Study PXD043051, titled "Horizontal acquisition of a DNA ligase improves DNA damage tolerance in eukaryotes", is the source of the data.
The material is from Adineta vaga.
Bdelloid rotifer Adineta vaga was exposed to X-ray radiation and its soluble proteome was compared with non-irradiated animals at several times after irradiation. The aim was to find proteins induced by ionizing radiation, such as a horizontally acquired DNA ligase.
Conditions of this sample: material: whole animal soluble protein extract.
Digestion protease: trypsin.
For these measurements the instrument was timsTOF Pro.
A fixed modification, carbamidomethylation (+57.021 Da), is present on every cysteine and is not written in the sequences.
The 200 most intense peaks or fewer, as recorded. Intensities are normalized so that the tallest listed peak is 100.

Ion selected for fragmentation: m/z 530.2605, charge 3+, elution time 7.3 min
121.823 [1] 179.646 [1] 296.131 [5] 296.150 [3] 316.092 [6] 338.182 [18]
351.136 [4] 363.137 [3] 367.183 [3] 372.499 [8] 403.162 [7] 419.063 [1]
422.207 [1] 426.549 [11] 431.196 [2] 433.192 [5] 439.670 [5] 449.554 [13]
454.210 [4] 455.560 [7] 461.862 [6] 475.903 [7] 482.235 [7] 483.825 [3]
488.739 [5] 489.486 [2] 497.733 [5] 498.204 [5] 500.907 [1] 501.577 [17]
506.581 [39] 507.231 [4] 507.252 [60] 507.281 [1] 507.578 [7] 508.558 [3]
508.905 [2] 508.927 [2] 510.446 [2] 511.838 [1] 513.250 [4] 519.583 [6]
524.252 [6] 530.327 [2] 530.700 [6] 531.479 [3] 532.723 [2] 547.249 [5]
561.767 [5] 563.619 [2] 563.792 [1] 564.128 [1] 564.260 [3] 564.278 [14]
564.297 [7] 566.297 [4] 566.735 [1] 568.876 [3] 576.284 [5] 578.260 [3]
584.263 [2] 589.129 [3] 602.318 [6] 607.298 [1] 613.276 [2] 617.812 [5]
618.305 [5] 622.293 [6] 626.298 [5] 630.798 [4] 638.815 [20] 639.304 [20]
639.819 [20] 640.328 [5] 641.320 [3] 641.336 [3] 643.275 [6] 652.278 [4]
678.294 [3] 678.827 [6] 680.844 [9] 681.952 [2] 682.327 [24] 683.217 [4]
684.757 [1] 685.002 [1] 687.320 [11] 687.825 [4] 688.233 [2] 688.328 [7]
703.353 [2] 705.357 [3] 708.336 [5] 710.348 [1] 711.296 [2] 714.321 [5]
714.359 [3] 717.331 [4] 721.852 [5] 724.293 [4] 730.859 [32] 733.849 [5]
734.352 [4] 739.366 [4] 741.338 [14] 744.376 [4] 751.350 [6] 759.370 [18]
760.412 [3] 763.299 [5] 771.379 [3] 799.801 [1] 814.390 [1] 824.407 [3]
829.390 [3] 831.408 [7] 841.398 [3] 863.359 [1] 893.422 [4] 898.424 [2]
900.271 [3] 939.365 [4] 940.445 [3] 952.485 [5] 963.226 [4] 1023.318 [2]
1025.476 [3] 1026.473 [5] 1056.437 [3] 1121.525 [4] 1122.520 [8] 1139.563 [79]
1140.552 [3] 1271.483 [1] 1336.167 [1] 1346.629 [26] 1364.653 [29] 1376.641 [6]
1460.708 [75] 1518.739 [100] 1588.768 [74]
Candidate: AGPSHQYQRPEYR
Confidence: 99%
Competing matches: none
PTMs: none | Backbone bonds with an ion: 10 of 12
Interpreted peaks: {"338.182": "y2", "497.733": "y7-NH3(2+)", "506.581": "y12(3+)", "513.250": "b9(2+)", "524.252": "prec-H2O(3+)", "547.249": "y4-NH3", "561.767": "b10(2+)", "564.278": "y4", "578.260": "b6", "613.276": "internal PSHQY", "626.298": "b11(2+)", "638.815": "y9(2+)", "682.327": "y10(2+)", "703.353": "y5-NH3", "721.852": "y11-H2O(2+)", "724.293": "b7-NH3", "730.859": "y11(2+)", "741.338": "b7", "759.370": "y12(2+)", "831.408": "y6-NH3", "1025.476": "b9", "1122.520": "y8-NH3", "1139.563": "y8", "1346.629": "y10-NH3", "1460.708": "y11", "1588.768": "prec"}